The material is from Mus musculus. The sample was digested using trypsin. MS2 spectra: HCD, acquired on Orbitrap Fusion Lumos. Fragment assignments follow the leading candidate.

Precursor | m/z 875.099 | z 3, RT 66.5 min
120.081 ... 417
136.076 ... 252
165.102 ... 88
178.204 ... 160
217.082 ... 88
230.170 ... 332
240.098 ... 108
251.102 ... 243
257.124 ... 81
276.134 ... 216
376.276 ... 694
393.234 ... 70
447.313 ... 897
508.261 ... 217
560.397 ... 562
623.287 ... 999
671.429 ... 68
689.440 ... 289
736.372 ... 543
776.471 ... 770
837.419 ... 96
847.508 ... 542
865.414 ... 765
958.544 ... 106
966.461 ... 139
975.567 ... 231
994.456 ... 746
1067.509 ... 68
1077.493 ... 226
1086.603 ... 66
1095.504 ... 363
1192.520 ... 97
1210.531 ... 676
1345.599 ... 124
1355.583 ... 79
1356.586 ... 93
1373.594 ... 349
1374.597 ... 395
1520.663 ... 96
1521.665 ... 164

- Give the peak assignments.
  {"y1 +K(tmt)": 376.276, "y2 +A": 447.313, "y3 +L": 560.397, "y4 +E": 689.440, "y5 +S": 776.471, "y6 +A": 847.508, "y7 +Q": 975.567, "b1 +(tmt)-Y": 393.234, "b2 +D": 508.261, "b3 +D": 623.287, "b4 +I": 736.372, "b5 +E": 865.414, "b6 +E": 994.456, "b7 +T": 1095.504, "b8 +N(deam)": 1210.531, "b9 +Y": 1373.594, "b10 +F": 1520.663, "y4-H2O": 671.429, "y7-NH3": 958.544, "y8-NH3": 1086.603, "b7-H2O": 1077.493, "b8-H2O": 1192.520, "b9-H2O": 1355.583, "a5": 837.419, "a6": 966.461, "a7": 1067.509, "a9": 1345.599, "int TN(deam)": 217.082, "int QQ": 257.124, "int FQ": 276.134, "immonium F": 120.081, "immonium Y": 136.076, "cleaved tag": 230.170, "b9-H2O iso1": 1356.586, "b9 iso1": 1374.597, "b10 iso1": 1521.665}

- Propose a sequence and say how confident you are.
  {"(tmt)-YDDIEETN(deam)YFQQASELAK(tmt)": "99%"}

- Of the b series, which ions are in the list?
  b1, b2, b3, b4, b5, b6, b7, b8, b9 and b10.

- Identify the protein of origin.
  NADH-ubiquinone oxidoreductase 75 kDa subunit, mitochondrial (Ndufs1, Q91VD9), residues 656 to 673.